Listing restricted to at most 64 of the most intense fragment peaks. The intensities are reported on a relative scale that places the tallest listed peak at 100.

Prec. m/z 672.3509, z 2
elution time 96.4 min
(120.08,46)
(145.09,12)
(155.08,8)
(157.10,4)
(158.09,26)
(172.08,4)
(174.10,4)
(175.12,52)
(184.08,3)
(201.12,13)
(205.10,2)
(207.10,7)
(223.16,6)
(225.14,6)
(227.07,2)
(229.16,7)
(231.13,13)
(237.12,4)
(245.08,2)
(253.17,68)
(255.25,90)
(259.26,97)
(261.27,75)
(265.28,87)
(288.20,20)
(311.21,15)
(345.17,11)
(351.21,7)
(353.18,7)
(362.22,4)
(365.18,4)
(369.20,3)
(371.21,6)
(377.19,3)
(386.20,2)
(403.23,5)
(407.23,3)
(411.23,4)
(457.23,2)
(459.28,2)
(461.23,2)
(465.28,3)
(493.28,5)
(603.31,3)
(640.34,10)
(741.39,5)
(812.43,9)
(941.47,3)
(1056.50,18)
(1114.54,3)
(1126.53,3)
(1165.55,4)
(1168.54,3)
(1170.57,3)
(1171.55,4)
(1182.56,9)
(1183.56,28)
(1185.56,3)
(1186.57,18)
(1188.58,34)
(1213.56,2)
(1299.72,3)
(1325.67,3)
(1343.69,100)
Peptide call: [TMTpro]-GMFTAEDLR - very high
Formula: C52[13C]7H95N13[15N]2O18S
Theoretical neutral mass: 1342.6876 Da
Precursor mass error: -0.2 ppm
From protein: V-type proton ATPase subunit F (Atp6v1f, G3GZ95)
Residues: 111-119
Neutral mass: 1342.687 Da
Order not shown by the fragments: G1-M2
Matched peaks: 175.12 y1 | 288.20 y2 | 403.23 y3 | 603.31 y5 | 493.28 b2 | 640.34 b3 | 741.39 b4 | 812.43 b5 | 941.47 b6 | 1056.50 b7 | 158.09 y1-NH3 | 386.20 y3-NH3 | 465.28 a2 | 1343.69 precursor | 120.08 F immonium

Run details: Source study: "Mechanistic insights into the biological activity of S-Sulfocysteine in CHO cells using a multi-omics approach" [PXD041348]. Sample from Cricetulus griseus. The sample: run type: fraction series; strain: CHO-K1 GS; material: cells; extract: tryptic peptides, high pH reversed-phase fraction; fraction: fraction 2. The peptides result from digestion with trypsin. Run on timsTOF Pro.